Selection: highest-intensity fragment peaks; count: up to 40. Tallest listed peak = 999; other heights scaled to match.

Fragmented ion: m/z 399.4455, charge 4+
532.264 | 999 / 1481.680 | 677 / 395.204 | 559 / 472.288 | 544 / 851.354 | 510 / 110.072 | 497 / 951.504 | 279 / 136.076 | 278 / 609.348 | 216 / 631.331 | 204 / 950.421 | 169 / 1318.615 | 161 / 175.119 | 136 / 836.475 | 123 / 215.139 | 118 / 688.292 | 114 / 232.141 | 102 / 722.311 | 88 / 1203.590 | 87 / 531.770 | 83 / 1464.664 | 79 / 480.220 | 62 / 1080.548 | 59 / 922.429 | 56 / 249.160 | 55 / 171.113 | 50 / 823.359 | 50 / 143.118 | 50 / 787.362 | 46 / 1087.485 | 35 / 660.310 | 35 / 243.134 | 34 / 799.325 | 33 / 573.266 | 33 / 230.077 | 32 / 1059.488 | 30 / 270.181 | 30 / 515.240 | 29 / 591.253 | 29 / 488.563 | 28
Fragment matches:
mz,ion
175.12,y1
232.14,y2
395.20,y3
532.26,y4
631.33,y5
1203.59,y10
1318.62,y11
1481.68,y12
515.24,y4-NH3
1464.66,y12-NH3
249.16,a2
110.07,imm(H)
136.08,imm(Y)
Likeliest peptide: IYDRETGEVHYGR
Conf.: 0.99
Modified residues: none | Elemental formula: C69H103N21O23 | Monoisotopic mass: 1593.7536 Da | Mass error: -0.4 ppm | Backbone bonds with an ion: 8 of 12 | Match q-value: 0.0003 | From protein: 2,3,4,5-tetrahydropyridine-2,6-dicarboxylate N-succinyltransferase (dapD, A0A330G958) | Protein positions: 214-226 | Measured neutral mass: 1593.753 Da

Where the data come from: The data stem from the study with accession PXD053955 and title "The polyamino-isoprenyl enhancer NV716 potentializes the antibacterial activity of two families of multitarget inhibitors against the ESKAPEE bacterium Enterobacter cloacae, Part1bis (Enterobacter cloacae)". organism=Enterobacter cloacae. Sample details: strain: ATCC 23355; material: cell lysate; extract: streptavidin enrichment of click-labelled proteins. Proteolysis: trypsin. Acquired on Q Exactive Plus. Fragments with a clear isotope pattern were recalculated as singly charged ions.